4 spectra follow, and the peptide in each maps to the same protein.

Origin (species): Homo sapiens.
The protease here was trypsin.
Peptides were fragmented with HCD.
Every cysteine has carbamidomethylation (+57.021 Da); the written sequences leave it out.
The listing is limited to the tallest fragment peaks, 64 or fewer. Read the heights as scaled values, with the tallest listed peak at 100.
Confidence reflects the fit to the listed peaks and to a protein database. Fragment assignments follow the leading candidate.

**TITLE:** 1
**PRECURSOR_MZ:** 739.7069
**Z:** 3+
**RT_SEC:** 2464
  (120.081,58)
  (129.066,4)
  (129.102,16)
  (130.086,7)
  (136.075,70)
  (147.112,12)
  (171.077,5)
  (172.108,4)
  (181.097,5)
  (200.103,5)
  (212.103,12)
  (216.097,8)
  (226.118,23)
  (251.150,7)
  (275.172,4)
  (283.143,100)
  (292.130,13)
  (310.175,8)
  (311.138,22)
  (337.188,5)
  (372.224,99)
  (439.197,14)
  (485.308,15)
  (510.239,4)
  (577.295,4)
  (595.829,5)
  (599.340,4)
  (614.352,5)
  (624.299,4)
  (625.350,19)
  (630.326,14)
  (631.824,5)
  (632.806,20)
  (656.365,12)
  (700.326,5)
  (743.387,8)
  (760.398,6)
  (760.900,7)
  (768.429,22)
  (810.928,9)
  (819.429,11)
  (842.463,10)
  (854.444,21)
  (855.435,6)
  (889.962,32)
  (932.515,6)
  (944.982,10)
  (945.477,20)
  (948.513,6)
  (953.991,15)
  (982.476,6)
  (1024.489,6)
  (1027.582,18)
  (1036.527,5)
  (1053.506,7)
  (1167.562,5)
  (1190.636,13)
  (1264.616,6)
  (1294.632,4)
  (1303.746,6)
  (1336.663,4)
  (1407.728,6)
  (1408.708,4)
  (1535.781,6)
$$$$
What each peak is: 120.081 (imm. F), 129.102 (y1-H2O+), 130.086 (y1-NH3+), 136.075 (imm. Y), 147.112 (y1+), 172.108 (internal-QA-CO), 200.103 (internal-QA), 226.118 (internal-PQ), 275.172 (y2+), 283.143 (a2+), 292.130 (internal-YQ), 311.138 (b2+), 372.224 (y3+), 439.197 (b3+), 485.308 (y4+), 510.239 (b4+), 595.829 (y10++), 614.352 (y5+), 743.387 (y6+), 760.398 (y13++), 760.900 (y13++ M+1), 810.928 (y14++), 842.463 (y7+), 854.444 (y15++), 889.962 (y16++), 944.982 (y17-H2O++), 945.477 (y17-NH3++), 953.991 (y17++), 1027.582 (y9+), 1190.636 (y10+)
Sequence: FYQASTSELYGKVQ[Deamidated]EIPQK
Posterior probability: 99%

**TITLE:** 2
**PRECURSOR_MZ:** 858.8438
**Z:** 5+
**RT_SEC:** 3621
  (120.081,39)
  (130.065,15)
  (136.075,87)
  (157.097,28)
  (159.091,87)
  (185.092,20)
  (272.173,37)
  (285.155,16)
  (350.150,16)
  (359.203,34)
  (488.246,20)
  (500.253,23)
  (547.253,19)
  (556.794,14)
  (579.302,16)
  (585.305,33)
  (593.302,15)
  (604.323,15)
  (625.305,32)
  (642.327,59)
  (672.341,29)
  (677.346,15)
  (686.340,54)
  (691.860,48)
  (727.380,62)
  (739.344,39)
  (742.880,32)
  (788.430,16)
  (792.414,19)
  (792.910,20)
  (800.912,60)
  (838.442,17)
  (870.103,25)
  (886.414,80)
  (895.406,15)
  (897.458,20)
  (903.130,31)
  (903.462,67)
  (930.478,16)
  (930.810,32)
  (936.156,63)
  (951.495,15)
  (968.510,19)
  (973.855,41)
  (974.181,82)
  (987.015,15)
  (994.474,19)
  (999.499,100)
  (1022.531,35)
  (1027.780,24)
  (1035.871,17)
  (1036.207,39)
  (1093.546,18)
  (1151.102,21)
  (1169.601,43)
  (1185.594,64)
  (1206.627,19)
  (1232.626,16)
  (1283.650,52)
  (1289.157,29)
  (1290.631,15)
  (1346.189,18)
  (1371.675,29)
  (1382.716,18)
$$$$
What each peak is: 120.081 (imm. F), 136.075 (imm. Y), 157.097 (a2+), 159.091 (imm. W), 185.092 (b2+), 272.173 (y2+), 285.155 (internal-AVN), 350.150 (internal-YW), 359.203 (y3+), 488.246 (y4+), 500.253 (y8++), 547.253 (b6+), 556.794 (y9++), 585.305 (y10++), 593.302 (b11++), 625.305 (y5+), 642.327 (y11++), 686.340 (b12++), 691.860 (y12++), 727.380 (y13++), 739.344 (y6+), 742.880 (b13++), 788.430 (b8+), 792.414 (b14++), 792.910 (b14++ M+1), 800.912 (y14++), 870.103 (y22+++), 886.414 (y7+), 897.458 (b23+++), 903.130 (y23+++), 903.462 (y23+++ M+1), 936.156 (y24+++), 951.495 (b9+), 973.855 (y25+++), 974.181 (y25+++ M+1), 987.015 (y17-H2O++), 999.499 (y8+), 1022.531 (b10+), 1035.871 (y26+++), 1036.207 (y26+++ M+1), 1169.601 (y10+), 1185.594 (b11+), 1283.650 (y11+), 1289.157 (b22++), 1371.675 (b12+), 1382.716 (y12+)
Sequence: SPYGAAKLYAYWIVVNFREAYNLFAVNGILFNHESPR
Posterior probability: 99%

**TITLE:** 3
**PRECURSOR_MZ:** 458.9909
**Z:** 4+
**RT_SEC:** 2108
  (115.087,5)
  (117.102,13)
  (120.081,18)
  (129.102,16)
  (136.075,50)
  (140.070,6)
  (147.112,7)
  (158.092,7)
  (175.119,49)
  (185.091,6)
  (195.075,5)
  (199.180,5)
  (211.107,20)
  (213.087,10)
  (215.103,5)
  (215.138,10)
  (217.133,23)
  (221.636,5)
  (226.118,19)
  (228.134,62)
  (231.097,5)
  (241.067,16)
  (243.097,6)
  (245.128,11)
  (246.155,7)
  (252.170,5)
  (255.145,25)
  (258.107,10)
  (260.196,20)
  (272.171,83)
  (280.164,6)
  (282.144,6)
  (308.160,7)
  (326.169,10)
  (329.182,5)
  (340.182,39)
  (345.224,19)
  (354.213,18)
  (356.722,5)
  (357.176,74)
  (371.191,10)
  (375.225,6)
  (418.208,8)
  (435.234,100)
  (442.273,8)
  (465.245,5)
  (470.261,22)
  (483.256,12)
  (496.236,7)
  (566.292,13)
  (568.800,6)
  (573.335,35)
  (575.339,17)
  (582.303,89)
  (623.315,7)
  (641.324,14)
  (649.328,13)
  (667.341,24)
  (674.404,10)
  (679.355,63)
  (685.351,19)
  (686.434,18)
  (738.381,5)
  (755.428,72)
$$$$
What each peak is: 120.081 (imm. F), 136.075 (imm. Y), 158.092 (y1-NH3+), 175.119 (y1+), 211.107 (b2-NH3+), 213.087 (internal-ET-H2O), 217.133 (internal-PF-CO), 226.118 (internal-PQ), 228.134 (b2+), 231.097 (internal-ET), 245.128 (internal-PF), 255.145 (y2-NH3+), 258.107 (internal-QE), 272.171 (y2+), 329.182 (a3+), 340.182 (y5++), 354.213 (internal-PQK), 357.176 (b3+), 371.191 (internal-QEI), 418.208 (y3-NH3+), 435.234 (y3+), 470.261 (b4+), 483.256 (internal-PQKE), 568.800 (b10-H2O++), 582.303 (y4+), 679.355 (y5+), 685.351 (internal-PQKETT)
Sequence: VQEIPQKETTPFYPR
Posterior probability: 90%

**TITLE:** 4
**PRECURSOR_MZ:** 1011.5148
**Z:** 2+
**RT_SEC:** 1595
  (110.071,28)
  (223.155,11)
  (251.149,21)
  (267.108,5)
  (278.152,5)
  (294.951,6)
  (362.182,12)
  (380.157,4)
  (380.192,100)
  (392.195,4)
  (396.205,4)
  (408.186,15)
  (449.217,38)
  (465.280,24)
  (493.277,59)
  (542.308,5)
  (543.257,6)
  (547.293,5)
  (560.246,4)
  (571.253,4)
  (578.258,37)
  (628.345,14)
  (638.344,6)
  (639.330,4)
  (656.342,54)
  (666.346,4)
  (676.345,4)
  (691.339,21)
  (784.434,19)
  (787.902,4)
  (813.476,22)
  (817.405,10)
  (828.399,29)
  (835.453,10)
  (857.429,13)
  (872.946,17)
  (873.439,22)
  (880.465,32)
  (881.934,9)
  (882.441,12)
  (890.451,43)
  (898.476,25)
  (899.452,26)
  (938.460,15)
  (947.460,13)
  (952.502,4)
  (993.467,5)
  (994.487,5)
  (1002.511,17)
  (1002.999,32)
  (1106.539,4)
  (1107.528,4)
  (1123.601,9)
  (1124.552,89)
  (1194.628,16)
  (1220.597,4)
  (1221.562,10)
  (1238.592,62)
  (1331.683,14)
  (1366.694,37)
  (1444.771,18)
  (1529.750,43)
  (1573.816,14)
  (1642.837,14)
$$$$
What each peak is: 110.071 (imm. H), 223.155 (internal-HL-CO), 251.149 (internal-HL), 267.108 (internal-EH), 278.152 (y2+), 362.182 (b3-H2O+), 380.192 (b3+), 392.195 (y3+), 449.217 (y4+), 465.280 (a4+), 493.277 (b4+), 542.308 (internal-HLYK), 543.257 (internal-EHLY), 560.246 (y5-H2O+), 578.258 (y5+), 628.345 (a5+), 656.342 (b5+), 666.346 (b11++), 676.345 (internal-PQAHIE), 691.339 (y6+), 784.434 (b6+), 828.399 (y7+), 872.946 (b15++), 880.465 (b7-H2O+), 881.934 (y15-NH3++), 882.441 (y15-NH3++ M+1), 890.451 (y15++), 898.476 (b7+), 938.460 (b16++), 1002.511 (prec-H2O++), 1002.999 (prec-NH3++), 1106.539 (y10-H2O+), 1107.528 (y10-NH3+), 1123.601 (b9+), 1124.552 (y10+), 1194.628 (b10+), 1220.597 (y11-H2O+), 1221.562 (y11-NH3+), 1238.592 (y11+), 1331.683 (b11+), 1366.694 (y12+), 1444.771 (b12+), 1529.750 (y13+), 1573.816 (b13+), 1642.837 (y14+)
Sequence: IEHLYKNPQAHIEGNMK
Posterior probability: 99%

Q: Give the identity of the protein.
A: GDP-mannose 4,6 dehydratase (GMDS, O60547).

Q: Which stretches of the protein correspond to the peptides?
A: IEHLYKNPQAHIEGNMK (65-81), FYQASTSELYGKVQEIPQK (150-168), VQEIPQKETTPFYPR (162-176), SPYGAAKLYAYWIVVNFREAYNLFAVNGILFNHESPR (177-213).

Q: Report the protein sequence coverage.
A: 81 of 372 amino acid residues (22%).